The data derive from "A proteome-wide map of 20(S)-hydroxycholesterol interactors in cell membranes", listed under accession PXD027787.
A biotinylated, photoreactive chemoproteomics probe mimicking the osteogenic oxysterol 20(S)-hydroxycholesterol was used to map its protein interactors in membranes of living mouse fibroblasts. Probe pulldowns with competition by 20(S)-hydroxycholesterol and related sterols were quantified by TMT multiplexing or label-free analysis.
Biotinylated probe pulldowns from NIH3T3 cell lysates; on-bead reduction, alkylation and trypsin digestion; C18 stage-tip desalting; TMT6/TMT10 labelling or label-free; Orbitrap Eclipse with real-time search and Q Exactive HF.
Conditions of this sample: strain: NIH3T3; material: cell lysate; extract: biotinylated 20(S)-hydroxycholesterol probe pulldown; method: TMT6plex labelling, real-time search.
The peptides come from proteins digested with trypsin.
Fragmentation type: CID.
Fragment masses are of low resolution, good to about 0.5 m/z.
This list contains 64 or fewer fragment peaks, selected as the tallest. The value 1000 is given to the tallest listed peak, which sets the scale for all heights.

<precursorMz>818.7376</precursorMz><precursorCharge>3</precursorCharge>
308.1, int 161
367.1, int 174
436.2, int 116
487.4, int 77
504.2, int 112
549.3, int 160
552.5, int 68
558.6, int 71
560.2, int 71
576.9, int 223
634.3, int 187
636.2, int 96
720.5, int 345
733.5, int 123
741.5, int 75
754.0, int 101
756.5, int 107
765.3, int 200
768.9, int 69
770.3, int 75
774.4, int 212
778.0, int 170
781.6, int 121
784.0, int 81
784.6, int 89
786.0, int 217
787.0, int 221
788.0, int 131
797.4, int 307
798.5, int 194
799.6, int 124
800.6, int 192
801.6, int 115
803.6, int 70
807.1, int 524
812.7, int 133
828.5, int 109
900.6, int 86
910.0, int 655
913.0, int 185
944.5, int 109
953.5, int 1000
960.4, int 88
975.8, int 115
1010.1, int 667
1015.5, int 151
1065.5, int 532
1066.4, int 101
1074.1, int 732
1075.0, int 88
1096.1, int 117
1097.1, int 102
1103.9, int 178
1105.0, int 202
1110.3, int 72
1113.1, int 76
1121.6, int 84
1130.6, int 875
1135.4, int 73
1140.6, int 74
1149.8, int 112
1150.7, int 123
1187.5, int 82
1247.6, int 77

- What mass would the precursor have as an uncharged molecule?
  It comes to 2453.191 Da, via (m/z − 1.00728) × 3.

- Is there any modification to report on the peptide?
  Yes. The peptide carries the following: carbamidomethylation on C13, a TMT 6/10/11-plex tag on K17 and a TMT 6/10/11-plex tag on K18.

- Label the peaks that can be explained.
  733.5 (y2); 576.9 (y6²⁺); 720.5 (y9²⁺); 778.0 (y10²⁺); 828.5 (y11²⁺); 910.0 (y12²⁺); 953.5 (y13²⁺); 1010.1 (y14²⁺); 1074.1 (y15²⁺); 1130.6 (y16²⁺); 308.1 (b3); 436.2 (b4); 549.3 (b5); 900.6 (b8); 1015.5 (b9); 1187.5 (b11); 803.6 (b15²⁺); 768.9 (y10-H2O²⁺); 636.2 (b6 or y13³⁺)

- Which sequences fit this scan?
  GHIQLSYTDGDDC(+57.02)GSDK(+229.16)K(+229.16)
Conf.: confident

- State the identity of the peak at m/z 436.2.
  Identity of m/z 436.2: b4 - the first 4 residues (GHIQ), charge 1+.

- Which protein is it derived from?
  Cation-independent mannose-6-phosphate receptor (Igf2r, Q07113), residues 554 to 571.